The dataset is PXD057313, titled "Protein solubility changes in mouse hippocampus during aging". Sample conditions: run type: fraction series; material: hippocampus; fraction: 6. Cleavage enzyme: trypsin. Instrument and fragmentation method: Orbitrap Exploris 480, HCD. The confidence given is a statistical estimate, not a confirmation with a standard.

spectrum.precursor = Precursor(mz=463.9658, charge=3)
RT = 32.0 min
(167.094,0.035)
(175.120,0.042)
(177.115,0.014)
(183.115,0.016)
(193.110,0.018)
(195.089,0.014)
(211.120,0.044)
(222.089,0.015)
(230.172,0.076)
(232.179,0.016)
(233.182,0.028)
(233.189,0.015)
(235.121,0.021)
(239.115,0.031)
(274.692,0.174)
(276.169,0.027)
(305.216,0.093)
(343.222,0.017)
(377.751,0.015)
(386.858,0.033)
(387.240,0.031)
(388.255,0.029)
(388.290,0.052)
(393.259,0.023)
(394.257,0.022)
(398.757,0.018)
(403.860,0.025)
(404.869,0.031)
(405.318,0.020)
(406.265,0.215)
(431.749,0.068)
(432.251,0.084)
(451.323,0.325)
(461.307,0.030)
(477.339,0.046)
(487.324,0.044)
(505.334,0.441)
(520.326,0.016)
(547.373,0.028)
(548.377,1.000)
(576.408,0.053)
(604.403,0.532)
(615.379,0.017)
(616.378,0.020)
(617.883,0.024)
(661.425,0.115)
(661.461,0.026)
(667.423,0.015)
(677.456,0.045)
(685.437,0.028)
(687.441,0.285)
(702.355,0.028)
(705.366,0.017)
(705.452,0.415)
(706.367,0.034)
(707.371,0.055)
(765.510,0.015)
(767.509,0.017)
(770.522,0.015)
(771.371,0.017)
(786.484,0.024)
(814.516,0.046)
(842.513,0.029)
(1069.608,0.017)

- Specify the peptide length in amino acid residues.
  7 residues.

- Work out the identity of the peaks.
  y1 +K[+304.2071] at 451.323, y2 +P at 548.377, y2(2+) at 274.692, y3 +H at 685.437, y3(2+) at 343.222, y4 +T at 786.484, b1 +[+304.2071]-T at 406.265, b2 +V at 505.334, b3 +V at 604.403, b4 +T at 705.452, b5 +H at 842.513, y3-H2O at 667.423, b2-H2O at 487.324, b4-H2O at 687.441, a2 at 477.339, a3 at 576.408, a4 at 677.456, a5 at 814.516, internal TH-CO at 211.120, internal HP at 235.121, internal TH at 239.115, whole tag at 305.216

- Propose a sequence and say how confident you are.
  - [+304.2071]-TVVTHPK[+304.2071] - 99%

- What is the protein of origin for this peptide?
  Ubiquitin carboxyl-terminal hydrolase 45 (Usp45, Q8K387), residues 457 to 463.